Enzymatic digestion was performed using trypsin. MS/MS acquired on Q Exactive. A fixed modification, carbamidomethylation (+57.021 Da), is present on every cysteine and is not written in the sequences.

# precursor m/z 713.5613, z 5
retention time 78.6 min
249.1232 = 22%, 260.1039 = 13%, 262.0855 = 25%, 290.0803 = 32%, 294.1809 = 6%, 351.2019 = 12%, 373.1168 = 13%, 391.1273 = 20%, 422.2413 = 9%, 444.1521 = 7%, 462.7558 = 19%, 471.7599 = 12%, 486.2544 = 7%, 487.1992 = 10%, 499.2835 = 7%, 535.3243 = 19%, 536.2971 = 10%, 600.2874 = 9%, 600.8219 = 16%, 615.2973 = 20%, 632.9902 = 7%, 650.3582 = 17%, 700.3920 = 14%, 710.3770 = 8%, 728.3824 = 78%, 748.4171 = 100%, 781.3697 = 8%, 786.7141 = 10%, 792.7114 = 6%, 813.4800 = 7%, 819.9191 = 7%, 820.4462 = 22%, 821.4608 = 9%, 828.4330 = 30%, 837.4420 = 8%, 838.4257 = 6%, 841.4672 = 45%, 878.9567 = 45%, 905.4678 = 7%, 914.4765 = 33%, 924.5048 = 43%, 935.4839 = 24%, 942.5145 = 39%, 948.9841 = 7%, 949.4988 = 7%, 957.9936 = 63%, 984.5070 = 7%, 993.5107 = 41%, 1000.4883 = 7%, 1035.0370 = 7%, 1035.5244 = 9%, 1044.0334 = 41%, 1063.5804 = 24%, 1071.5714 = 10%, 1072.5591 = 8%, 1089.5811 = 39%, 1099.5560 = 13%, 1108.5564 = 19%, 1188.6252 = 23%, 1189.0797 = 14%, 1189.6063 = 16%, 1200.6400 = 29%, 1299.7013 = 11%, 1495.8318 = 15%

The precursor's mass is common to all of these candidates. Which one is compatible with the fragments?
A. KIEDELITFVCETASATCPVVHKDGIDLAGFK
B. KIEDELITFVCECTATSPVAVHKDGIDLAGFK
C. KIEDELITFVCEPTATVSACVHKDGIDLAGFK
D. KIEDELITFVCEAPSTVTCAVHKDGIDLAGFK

A (KIEDELITFVCETASATCPVVHKDGIDLAGFK).

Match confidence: 99%
Fragment ions:
* 249.1232 = internal-TF
* 260.1039 = internal-VC
* 262.0855 = internal-TC
* 290.0803 = internal-CE
* 294.1809 = y2
* 351.2019 = y3
* 373.1168 = internal-CET-H2O
* 391.1273 = internal-CET
* 422.2413 = y4
* 462.7558 = b8-H2O 2+
* 471.7599 = b8 2+
* 486.2544 = b4
* 499.2835 = y14 3+
* 535.3243 = y5
* 536.2971 = b9-H2O 2+
* 600.8219 = y11 2+
* 615.2973 = b5
* 650.3582 = y6
* 700.3920 = a6
* 710.3770 = b6-H2O
* 728.3824 = b6
* 748.4171 = y14 2+
* 781.3697 = b13-NH3 2+
* 792.7114 = y22 3+
* 819.9191 = y15-NH3 2+
* 828.4330 = y15 2+
* 841.4672 = b7
* 878.9567 = y16 2+
* 905.4678 = y17-H2O 2+
* 914.4765 = y17 2+
* 924.5048 = b8-H2O
* 935.4839 = y9
* 942.5145 = b8
* 948.9841 = y18-H2O 2+
* 957.9936 = y18 2+
* 984.5070 = y19-H2O 2+
* 993.5107 = y19 2+
* 1035.0370 = y20-H2O 2+
* 1035.5244 = y20-NH3 2+
* 1044.0334 = y20 2+
* 1063.5804 = y10
* 1071.5714 = b9-H2O
* 1072.5591 = b9-NH3
* 1089.5811 = b9
* 1099.5560 = y21-H2O 2+
* 1108.5564 = y21 2+
* 1200.6400 = y11
* 1299.7013 = y12
* 1495.8318 = y14